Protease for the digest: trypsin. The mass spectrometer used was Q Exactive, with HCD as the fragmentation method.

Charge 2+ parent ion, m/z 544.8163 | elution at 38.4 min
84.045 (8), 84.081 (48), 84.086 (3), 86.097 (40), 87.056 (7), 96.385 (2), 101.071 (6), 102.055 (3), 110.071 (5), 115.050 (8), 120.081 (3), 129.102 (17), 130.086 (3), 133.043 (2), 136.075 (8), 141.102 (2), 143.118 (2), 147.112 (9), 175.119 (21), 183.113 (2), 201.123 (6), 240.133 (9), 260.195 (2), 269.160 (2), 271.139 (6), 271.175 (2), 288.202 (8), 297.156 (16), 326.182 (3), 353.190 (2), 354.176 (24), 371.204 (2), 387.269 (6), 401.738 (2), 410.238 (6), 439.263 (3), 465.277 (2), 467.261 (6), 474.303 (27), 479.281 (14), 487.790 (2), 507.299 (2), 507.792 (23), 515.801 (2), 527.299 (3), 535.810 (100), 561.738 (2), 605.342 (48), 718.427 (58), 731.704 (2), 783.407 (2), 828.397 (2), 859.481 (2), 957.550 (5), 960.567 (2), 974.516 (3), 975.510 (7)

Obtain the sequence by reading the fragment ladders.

Precursor m/z = 544.8163, charge = 2+, neutral mass = 1087.618 Da.

From a start of water plus a proton (19.018), the y ions read from the C-terminal end:
y1 175.119: +156.101 = R
y2 288.202: +113.083 = L/I
y3 387.269: +99.067 = V
y4 474.303: +87.034 = S
y5 605.342: +131.039 = M
y6 718.427: +113.085 = L/I
y(n) 960.567: +242.140 = a gap that may be E + L/I, or K + N (this step gives no order)
Spacing between the final y ion and MH+: 128.06 = Q

What the steps support is Q[242.140]LMSVLR; they leave the rest open. Read L as L or I.

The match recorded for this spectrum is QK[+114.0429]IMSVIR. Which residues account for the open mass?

242.140 Da is K[+114.0429], whose residues add up to 242.138.
Total: 1087.617 Da calculated, 1087.618 Da from the precursor.

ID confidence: 99%
Peak identities: Imm-Q-NH3 at 84.045; Imm-L/I at 86.097; a1 at 101.071; y1 at 175.119; y2-NH3 at 271.175; y2 at 288.202; b2-H2O at 353.190; b2-NH3 at 354.176; b2 at 371.204; y3 at 387.269; b3-NH3 at 467.261; y4 at 474.303; precursor-H2O 2+ at 535.810; y5 at 605.342; y6 at 718.427; y7 at 960.567